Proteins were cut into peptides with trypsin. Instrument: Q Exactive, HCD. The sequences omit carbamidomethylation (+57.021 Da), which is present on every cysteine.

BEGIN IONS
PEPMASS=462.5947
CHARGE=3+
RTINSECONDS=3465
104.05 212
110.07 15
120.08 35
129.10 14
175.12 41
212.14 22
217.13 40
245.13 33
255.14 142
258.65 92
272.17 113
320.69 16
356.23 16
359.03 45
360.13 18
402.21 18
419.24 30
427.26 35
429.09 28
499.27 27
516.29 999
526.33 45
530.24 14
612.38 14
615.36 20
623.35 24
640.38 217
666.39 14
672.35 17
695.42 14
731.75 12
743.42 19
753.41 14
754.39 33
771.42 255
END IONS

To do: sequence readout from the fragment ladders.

The precursor appears at m/z 462.5947 with charge 3+; its neutral mass is 1384.762 Da.

Starting from water plus a proton (19.018), the y series reads from the C-terminus:
y1 175.12: +156.10 = R
y2 272.17: +97.05 = P
y3 419.24: +147.07 = F
y4 516.29: +97.05 = P
y5 615.36: +99.07 = V
Mass difference, last y ion to MH+: 770.41 = a stretch of undetermined residues

b fragments, read from the N-terminus, starting with one proton (1.007):
b(n) 356.23: +355.22 = a stretch of undetermined residues
b(n) 427.26: +71.03 = A
b(n) 526.33: +99.07 = V
b(n) 640.38: +114.05 = N
b(n) 771.42: +131.04 = M

Result: (355.22 Da)AVNMVPFPR, incomplete where a mass is shown.

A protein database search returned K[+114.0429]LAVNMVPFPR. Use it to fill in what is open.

355.22: K[+114.0429]L, 355.222 by calculation
Calculated mass 1384.765 Da; observed 1384.762 Da.

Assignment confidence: near certain
Peaks accounted for:
mz,ion
104.05,imm. M
120.08,imm. F
175.12,y1
217.13,internal-PF-CO
245.13,internal-PF
255.14,y2-NH3
258.65,y4++
272.17,y2
320.69,b5++
356.23,b2
402.21,y3-NH3
419.24,y3
427.26,b3
499.27,y4-NH3
516.29,y4
526.33,b4
612.38,a5
615.36,y5
623.35,b5-NH3
640.38,b5
743.42,a6
753.41,b6-H2O
754.39,b6-NH3
771.42,b6